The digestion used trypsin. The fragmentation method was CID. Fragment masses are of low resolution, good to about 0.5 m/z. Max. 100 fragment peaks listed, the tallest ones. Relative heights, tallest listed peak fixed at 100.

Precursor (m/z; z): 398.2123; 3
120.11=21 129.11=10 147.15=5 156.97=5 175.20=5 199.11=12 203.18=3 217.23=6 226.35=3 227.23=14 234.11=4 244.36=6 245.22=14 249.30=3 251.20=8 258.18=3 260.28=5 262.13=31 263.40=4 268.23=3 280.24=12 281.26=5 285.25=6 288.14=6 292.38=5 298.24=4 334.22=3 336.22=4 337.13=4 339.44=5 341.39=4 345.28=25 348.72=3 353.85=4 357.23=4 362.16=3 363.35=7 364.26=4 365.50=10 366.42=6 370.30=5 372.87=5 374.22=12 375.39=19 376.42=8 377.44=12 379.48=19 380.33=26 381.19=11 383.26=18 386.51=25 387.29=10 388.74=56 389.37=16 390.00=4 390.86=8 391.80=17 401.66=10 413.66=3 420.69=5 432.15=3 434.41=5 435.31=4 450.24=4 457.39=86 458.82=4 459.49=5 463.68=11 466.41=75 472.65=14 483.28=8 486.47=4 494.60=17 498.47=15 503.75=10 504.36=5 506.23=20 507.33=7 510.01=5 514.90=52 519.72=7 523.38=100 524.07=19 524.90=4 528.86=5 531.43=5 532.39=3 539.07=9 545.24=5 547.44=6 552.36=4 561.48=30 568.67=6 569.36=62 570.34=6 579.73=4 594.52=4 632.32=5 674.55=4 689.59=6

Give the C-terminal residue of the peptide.
K (lysine).

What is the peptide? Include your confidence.
FNEIKGEVEK, probability 0.99

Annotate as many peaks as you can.
m/z 120.11: imm(F)
m/z 147.15: y1
m/z 245.22: b2-NH3
m/z 262.13: b2
m/z 345.28: y6^2 or b6^2
m/z 374.22: b3-NH3
m/z 375.39: y3
m/z 466.41: y8^2
m/z 523.38: y9^2
m/z 524.07: b9^2
m/z 561.48: y5

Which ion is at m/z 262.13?
m/z 262.13: b2, the first 2 residues (FN), charge 1+.

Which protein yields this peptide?
Elongation factor 1-alpha (EF1-alpha, Q75W48), residues 167 to 176 (not unique: other genes encoding it, 7).